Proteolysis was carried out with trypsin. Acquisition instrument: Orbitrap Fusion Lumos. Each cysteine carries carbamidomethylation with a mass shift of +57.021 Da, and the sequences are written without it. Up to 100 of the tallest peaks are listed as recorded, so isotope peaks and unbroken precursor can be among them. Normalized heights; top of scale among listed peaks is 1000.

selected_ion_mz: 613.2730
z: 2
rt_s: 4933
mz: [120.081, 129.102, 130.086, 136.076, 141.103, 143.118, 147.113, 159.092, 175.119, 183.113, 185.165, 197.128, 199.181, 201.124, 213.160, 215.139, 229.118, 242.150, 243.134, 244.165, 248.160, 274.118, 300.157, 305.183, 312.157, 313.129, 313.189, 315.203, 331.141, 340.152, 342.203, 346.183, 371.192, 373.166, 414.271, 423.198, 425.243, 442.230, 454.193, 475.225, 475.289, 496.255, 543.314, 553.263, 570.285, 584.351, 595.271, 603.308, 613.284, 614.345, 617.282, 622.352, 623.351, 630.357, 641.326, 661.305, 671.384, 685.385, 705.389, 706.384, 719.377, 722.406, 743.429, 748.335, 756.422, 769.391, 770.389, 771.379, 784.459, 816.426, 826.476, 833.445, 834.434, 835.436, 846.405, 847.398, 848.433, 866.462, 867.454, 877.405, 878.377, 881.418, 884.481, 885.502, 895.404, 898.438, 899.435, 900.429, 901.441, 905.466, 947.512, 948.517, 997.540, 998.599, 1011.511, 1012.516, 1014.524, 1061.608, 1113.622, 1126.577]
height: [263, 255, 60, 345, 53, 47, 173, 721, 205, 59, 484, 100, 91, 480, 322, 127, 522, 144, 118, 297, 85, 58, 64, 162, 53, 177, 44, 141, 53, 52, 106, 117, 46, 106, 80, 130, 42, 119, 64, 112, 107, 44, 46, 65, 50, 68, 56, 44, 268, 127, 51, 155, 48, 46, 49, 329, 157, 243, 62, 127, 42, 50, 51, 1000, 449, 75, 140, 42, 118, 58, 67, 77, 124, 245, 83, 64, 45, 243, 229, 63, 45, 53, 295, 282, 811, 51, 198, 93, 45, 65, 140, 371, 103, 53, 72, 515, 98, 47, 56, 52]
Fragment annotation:
imm. F 120.08
imm. W 159.09
y_1 175.12
b_3-H2O 313.13
b_3 331.14
y_3 346.18
y_4 475.23
y_5 661.31
y_6 748.34
y_7-NH3 878.38
y_7 895.40
Candidates:
1. GSWFSWENGR - 99%
PTMs: none
Calculated monoisotopic mass: 1224.5312 Da
Error: +0.2 ppm
Looks chimeric with: DLIQAAAEVAPK (2+, m/z 613.34): y_1 147.11, b_2 229.12, y_2 244.17, y_3 315.20, b_3 342.20, y_4 414.27, y_5 543.31, y_6 614.35, y_7 685.39, y_8 756.42, y_9 884.48